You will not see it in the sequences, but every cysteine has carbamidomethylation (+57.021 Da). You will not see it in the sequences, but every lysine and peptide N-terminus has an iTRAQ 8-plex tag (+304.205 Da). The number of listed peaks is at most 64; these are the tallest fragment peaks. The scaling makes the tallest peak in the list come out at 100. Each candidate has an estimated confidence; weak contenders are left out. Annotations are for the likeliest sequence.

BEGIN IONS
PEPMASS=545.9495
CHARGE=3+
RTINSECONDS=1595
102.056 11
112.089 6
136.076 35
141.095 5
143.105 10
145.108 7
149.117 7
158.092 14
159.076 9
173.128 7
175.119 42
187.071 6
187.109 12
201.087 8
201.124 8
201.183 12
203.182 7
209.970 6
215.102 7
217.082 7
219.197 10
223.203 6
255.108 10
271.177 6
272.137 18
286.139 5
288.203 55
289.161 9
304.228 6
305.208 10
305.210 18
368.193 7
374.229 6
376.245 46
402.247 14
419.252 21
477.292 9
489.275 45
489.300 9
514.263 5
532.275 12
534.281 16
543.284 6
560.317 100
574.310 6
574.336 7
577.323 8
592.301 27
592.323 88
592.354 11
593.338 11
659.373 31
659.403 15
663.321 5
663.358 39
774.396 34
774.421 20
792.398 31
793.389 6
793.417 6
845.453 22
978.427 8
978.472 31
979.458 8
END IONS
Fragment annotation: 175.119 [y1+ +R]; 288.203 [y2+ +L]; 532.275 [y4+ +ED]; 577.323 [b3+ +SGQ]; 158.092 [y1-NH3+]; 271.177 [y2-NH3+]; 514.263 [y4-H2O+]; 102.056 [imm. E]; 112.089 [imm. R-NH3]
Proposed sequence: SGQLGLEDEDLR
Certainty: good, 90%
Modifications: only the fixed ones; Matched intensity: 15%

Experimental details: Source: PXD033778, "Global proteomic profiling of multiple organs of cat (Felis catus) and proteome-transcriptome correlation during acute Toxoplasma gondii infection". This one is from Felis catus. Sample conditions: time: 7 days post-infection. Digestion enzyme: trypsin. MS used: TripleTOF 5600.